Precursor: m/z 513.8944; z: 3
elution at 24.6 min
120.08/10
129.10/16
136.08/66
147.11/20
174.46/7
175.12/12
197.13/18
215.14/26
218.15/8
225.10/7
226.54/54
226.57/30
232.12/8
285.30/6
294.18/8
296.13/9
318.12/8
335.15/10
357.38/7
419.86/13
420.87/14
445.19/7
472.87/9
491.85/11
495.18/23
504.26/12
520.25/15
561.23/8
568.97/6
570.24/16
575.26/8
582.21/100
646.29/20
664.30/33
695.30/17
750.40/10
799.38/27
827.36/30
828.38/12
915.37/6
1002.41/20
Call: ELSAHSGYLSC[Carbamidomethyl]C[Carbamidomethyl]R, 0.99
Theoretical neutral mass: 1538.6606 Da; Cleavages seen: 8 of 12; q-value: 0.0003; Residues whose order the peaks leave open: E1-A4, G7-Y8
Labelled peaks: 136.08 = Imm-Y, 175.12 = y1, 215.14 = a2, 225.10 = internal-HS, 296.13 = internal-SAH, 318.12 = y2-NH3, 335.15 = y2, 495.18 = y3, 520.25 = b5-H2O, 561.23 = y9-H2O++, 570.24 = y9++, 582.21 = y4, 664.30 = b7-H2O, 695.30 = y5, 827.36 = b8-H2O, 915.37 = y7, 1002.41 = y8

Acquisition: The sample was prepared from Fomitopsis pinicola. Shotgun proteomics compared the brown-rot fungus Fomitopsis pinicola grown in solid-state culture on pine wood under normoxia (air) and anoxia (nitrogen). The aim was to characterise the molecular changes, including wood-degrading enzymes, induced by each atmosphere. Protein digestion was performed with trypsin. Tandem mass spectra were obtained on Orbitrap Exploris 480.